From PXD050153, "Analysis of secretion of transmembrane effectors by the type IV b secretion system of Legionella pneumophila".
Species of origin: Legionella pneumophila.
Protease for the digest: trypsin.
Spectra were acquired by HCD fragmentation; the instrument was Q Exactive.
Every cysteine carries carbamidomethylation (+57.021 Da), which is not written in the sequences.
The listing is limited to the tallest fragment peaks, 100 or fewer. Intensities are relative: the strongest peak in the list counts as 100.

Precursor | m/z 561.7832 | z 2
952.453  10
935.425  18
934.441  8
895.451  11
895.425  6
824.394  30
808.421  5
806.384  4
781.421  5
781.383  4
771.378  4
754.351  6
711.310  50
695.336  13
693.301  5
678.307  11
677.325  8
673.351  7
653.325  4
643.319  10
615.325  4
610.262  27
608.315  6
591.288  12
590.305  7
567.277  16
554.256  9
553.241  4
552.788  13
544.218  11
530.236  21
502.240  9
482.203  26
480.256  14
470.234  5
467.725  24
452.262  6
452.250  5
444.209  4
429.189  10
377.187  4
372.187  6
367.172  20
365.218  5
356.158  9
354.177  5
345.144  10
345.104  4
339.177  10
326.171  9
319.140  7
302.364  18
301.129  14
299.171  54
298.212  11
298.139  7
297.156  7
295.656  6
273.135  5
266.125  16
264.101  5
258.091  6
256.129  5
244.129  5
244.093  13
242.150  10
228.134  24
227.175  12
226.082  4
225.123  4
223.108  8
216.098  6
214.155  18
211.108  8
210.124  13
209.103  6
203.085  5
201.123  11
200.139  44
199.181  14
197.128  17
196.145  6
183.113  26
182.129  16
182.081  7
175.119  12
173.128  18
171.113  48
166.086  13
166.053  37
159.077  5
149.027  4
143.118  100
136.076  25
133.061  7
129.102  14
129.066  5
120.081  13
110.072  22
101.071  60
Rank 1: AVQITGAHYY
Conf.: firm, 99%
Not ruled out: none close
PTMs: none; Bond coverage: 8 of 9; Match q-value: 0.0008; Measured neutral mass: 1121.552 Da; Cleavage: one end was not made by the enzyme; Order not fixed by the main ion series: A1-V2
Ion assignments:
  101.071 Q immonium
  110.072 H immonium
  136.076 Y immonium
  143.118 a2
  171.113 b2
  182.081 y1
  266.125 int GAH
  299.171 b3
  345.144 y2
  356.158 y6(2+)
  367.172 int TGAH
  429.189 int GAHY
  467.725 y8-H2O(2+)
  482.203 y3
  553.241 y4
  610.262 y5
  693.301 y6-H2O
  711.310 y6
  806.384 y7-H2O
  824.394 y7
  934.441 y8-H2O
  935.425 y8-NH3
  952.453 y8